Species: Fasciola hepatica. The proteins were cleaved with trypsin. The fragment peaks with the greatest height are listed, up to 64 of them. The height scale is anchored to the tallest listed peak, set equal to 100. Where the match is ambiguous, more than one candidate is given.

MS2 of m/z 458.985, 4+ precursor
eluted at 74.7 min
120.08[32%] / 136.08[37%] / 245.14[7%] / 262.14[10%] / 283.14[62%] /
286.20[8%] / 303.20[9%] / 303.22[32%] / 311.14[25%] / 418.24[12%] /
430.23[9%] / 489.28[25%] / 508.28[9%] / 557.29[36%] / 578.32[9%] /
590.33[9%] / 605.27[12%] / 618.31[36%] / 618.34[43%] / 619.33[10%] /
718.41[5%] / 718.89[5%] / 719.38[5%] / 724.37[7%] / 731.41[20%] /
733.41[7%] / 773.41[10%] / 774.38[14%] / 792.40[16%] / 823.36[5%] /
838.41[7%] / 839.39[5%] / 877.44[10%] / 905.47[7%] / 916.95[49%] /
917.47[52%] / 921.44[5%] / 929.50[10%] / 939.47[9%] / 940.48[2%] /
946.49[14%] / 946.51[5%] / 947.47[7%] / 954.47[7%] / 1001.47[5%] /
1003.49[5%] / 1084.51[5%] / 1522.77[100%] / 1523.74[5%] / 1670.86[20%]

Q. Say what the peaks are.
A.
303.22: y2
418.24: y3
489.28: y4
245.14: y4²⁺
618.31: y5
731.41: y6
946.49: y8
1522.77: y13
557.29: y14³⁺
311.14: b2
1001.47: b8
1084.51: b9-H2O
283.14: a2
120.08: F immonium
136.08: Y immonium

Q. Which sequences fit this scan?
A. YFSDKFVNTLEADKR (99%)

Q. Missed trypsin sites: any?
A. 2 found, after K5 and K14.